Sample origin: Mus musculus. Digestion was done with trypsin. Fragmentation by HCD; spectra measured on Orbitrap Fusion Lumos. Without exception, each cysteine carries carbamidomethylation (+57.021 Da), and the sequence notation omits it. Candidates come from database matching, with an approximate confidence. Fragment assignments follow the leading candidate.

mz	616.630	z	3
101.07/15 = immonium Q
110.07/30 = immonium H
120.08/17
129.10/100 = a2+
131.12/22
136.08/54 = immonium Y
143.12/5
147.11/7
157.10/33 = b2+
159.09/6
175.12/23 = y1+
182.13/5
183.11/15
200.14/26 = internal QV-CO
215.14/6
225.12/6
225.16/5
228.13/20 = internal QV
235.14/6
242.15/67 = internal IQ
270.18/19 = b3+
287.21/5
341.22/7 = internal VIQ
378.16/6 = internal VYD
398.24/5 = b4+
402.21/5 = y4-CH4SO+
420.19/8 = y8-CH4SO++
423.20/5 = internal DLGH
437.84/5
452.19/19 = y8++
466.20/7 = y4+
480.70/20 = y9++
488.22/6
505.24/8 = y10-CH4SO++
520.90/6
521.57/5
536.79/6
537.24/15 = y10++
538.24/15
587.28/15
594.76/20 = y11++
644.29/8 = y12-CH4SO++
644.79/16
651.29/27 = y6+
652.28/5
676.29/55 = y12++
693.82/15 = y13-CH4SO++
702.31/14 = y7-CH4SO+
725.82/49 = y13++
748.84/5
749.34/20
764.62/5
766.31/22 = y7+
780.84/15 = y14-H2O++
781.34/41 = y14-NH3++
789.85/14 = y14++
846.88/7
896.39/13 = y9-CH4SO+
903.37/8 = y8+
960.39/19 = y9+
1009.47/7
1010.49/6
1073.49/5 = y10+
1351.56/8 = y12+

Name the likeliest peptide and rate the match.
GVIQVYDLGHDGQGM(ox)SR
Estimated confidence: 0.99